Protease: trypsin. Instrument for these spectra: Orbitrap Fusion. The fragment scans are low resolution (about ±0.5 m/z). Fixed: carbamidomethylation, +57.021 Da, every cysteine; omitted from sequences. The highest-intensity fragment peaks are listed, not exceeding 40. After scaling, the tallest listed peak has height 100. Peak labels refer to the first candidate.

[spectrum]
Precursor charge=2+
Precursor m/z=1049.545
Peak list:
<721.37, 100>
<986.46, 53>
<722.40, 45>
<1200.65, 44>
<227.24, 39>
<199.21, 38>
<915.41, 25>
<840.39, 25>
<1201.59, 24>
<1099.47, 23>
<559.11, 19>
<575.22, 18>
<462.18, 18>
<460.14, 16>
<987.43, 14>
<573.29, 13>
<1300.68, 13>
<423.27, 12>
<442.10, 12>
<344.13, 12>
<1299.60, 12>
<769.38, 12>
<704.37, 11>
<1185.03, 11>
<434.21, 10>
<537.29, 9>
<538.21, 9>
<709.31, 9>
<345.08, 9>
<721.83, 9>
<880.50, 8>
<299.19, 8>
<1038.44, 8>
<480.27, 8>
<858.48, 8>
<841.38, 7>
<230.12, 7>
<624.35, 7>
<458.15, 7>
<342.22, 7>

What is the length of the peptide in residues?
Residues: 19.

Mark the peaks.
* 423.27 = y3+ +YLK
* 537.29 = y4+ +N
* 624.35 = y5+ +S
* 721.37 = y6+ +P
* 858.48 = y7+ +H
* 915.41 = y8+ +G
* 986.46 = y9+ +A
* 1099.47 = y10+ +I
* 1200.65 = y11+ +T
* 1299.60 = y12+ +V
* 227.24 = b2+ +LL
* 704.37 = y6-NH3+
* 840.39 = y7-H2O+
* 880.50 = b8-H2O+
* 199.21 = a2+
* 987.43 = y9+ M+1
* 1201.59 = y11+ M+1

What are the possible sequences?
1. LLIDDNDVTIAGHPSNYLK	0.99

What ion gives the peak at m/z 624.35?
At m/z 624.35: y5+, corresponding to the last 5 residues (SNYLK), charge 1+.

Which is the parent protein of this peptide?
Transketolase-like (Tery_0721, Q118C1), residues 194 to 212.

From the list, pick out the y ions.
y3, y4, y5, y6, y7, y8, y9, y10, y11 and y12.

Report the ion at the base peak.
Ion y6+ is the peak at m/z 721.37: the last 6 residues (PSNYLK), charge 1+.